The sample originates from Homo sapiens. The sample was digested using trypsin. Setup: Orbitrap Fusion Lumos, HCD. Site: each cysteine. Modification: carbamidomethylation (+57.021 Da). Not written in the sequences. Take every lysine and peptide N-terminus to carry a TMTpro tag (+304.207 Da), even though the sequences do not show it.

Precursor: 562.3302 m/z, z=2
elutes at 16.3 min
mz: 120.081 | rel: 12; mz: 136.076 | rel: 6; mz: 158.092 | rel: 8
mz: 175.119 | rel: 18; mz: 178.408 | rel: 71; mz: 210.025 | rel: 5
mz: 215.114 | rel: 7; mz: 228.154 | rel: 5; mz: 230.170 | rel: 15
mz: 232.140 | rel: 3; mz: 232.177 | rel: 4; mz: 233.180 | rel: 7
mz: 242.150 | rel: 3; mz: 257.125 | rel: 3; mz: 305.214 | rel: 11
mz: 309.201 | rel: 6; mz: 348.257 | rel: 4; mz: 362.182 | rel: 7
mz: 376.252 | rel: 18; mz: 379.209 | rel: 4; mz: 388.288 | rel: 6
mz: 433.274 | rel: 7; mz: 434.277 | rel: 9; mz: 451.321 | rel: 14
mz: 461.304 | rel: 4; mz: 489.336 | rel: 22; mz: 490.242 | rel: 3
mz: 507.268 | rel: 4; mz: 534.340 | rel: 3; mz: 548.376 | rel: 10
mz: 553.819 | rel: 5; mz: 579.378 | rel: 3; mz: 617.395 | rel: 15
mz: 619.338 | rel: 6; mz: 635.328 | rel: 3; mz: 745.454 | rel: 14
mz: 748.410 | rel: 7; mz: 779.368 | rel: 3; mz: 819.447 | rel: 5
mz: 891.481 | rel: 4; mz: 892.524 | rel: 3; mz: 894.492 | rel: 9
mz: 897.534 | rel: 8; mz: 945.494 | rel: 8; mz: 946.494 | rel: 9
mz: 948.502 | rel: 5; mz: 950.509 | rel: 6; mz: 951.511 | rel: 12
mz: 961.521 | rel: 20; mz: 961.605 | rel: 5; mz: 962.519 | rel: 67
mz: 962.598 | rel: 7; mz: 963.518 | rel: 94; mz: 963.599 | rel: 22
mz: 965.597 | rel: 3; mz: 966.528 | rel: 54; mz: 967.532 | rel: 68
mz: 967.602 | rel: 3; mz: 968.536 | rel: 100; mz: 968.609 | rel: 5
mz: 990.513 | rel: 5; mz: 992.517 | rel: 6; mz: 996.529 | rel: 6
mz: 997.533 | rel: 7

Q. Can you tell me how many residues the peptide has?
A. Number of residues: 7.

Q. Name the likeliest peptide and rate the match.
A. AIQQFGR
Confidence in the match: 99%

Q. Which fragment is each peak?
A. 120.081 F immonium; 158.092 y1-NH3; 175.119 y1; 215.114 y2-NH3; 232.140 y2; 305.214 cleaved tag; 348.257 a1; 362.182 y3-NH3; 376.252 b1; 379.209 y3; 489.336 b2; 490.242 y4-NH3; 507.268 y4; 553.819 precursor-NH3(2+); 617.395 b3; 635.328 y5; 745.454 b4; 748.410 y6; 892.524 b5

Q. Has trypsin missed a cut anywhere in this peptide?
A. Count: 0.

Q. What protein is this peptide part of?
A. Protein strawberry notch homolog 2 (SBNO2, Q9Y2G9), residues 834 to 840; number of other genes with the same peptide: 1.

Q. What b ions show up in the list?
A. b1, b2, b3, b4 and b5.

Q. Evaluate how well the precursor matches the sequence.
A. Compared with the calculated m/z (562.3308), the error amounts to -1.1 ppm.